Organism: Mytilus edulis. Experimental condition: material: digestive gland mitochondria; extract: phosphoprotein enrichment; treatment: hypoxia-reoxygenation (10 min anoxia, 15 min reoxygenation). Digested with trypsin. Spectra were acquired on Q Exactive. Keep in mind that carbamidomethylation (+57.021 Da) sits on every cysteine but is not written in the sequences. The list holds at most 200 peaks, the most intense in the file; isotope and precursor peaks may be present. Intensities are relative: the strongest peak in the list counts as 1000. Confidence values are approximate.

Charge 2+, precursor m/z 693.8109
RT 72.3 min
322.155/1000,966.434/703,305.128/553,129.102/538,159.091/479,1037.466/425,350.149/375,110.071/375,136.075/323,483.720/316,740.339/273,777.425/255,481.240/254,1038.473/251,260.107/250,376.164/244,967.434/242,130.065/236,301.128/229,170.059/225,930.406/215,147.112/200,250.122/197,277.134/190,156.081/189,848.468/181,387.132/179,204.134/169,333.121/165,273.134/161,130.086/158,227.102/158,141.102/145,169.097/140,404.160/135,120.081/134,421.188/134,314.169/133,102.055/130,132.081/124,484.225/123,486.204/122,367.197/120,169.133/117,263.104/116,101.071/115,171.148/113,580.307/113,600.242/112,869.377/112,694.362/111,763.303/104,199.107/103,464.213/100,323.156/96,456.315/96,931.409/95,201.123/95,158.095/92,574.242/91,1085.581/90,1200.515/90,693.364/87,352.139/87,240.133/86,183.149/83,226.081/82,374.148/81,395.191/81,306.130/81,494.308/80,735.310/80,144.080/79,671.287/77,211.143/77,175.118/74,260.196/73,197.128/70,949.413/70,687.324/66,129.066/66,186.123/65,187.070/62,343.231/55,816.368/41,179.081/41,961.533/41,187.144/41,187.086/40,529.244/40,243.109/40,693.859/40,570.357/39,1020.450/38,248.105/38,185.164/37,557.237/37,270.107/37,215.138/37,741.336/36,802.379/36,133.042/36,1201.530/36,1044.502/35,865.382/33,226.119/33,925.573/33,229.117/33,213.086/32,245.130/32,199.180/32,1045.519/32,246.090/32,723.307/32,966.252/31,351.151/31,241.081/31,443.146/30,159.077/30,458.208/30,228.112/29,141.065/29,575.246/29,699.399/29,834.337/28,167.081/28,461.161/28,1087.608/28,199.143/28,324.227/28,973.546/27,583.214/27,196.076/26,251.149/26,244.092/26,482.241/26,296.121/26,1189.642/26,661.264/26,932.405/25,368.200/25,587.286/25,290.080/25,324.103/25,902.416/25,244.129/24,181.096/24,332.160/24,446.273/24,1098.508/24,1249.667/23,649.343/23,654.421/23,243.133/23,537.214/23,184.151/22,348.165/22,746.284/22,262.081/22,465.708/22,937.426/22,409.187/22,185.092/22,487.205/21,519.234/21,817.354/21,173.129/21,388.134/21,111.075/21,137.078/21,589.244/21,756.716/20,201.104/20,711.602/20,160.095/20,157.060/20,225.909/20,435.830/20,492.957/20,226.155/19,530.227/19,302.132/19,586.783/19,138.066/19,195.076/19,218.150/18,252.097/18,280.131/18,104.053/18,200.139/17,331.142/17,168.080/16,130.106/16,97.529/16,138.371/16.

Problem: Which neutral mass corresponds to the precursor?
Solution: 1385.607 Da = 2 × (m/z − 1.00728).

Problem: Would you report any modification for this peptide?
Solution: None to report.

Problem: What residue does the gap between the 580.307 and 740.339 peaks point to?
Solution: The spacing comes out at 160.032. That corresponds to cysteine (C) with carbamidomethylation, residue mass 160.031.

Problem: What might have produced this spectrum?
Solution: {"WYAPECVNYGK": "almost certain, 99%"}

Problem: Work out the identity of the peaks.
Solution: 102.055 -> imm. E; 129.102 -> y1-H2O; 130.086 -> y1-NH3; 130.106 -> y1-H2O 13C; 133.042 -> imm. C(cam); 136.075 -> imm. Y; 137.078 -> imm. Y 13C; 147.112 -> y1; 159.091 -> imm. W; 160.095 -> imm. W 13C; 186.123 -> y2-H2O; 204.134 -> y2; 322.155 -> a2; 323.156 -> a2 13C; 332.160 -> internal YAP; 350.149 -> b2; 351.151 -> b2 13C; 367.197 -> y3; 368.200 -> y3 13C; 374.148 -> internal CVN; 387.132 -> internal PEC; 388.134 -> internal PEC 13C; 421.188 -> b3; 464.213 -> y4-NH3; 481.240 -> y4; 482.241 -> y4 13C; 483.720 -> y8++; 484.225 -> y8++ 13C; 486.204 -> internal PECV; 487.205 -> internal PECV 13C; 519.234 -> y9++; 537.214 -> internal CVNY; 580.307 -> y5; 600.242 -> internal PECVN; 723.307 -> y6-NH3; 740.339 -> y6; 763.303 -> internal PECVNY; 869.377 -> y7; 949.413 -> y8-NH3; 966.434 -> y8; 967.434 -> y8 13C; 1020.450 -> y9-NH3; 1037.466 -> y9; 1038.473 -> y9 13C

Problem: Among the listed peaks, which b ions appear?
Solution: b2 and b3.